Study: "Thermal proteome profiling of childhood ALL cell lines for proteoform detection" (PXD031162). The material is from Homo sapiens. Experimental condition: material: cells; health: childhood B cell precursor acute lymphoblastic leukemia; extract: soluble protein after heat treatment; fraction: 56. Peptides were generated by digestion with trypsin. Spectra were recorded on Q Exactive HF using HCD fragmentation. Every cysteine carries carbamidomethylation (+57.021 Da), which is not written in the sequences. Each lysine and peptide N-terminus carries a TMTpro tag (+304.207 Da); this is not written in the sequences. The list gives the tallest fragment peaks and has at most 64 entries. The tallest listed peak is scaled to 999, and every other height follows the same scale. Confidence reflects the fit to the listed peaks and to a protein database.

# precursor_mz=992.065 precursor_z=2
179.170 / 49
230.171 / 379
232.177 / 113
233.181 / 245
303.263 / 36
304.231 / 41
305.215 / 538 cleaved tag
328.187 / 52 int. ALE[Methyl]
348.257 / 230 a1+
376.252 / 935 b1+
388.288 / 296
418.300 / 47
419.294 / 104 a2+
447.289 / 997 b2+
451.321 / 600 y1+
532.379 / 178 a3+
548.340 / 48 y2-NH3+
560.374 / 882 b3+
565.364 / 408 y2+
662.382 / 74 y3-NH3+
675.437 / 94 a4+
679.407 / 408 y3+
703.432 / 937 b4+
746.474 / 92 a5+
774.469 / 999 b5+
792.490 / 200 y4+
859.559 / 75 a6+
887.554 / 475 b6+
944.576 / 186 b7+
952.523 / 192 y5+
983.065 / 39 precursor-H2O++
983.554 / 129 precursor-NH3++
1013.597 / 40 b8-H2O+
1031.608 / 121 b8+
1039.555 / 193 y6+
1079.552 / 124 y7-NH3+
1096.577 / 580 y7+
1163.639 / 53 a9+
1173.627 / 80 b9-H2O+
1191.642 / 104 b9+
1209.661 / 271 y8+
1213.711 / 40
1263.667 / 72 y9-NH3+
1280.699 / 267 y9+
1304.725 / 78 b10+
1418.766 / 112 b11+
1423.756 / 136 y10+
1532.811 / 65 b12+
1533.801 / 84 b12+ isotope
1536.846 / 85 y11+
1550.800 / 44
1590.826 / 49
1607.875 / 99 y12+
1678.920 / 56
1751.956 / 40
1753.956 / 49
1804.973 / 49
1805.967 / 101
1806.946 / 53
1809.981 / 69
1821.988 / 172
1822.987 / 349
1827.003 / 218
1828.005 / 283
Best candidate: AALE[Methyl]ALGSCLNNK, highly likely
Mods: methylation on E4
Chemical formula: C73[13C]14H149N19[15N]4O26S
Matched intensity: 80%
Backbone bonds with an ion: 12 of 12
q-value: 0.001
Protein: Serine hydroxymethyltransferase, mitochondrial (SHMT2, P34897)
Protein's organism: Homo sapiens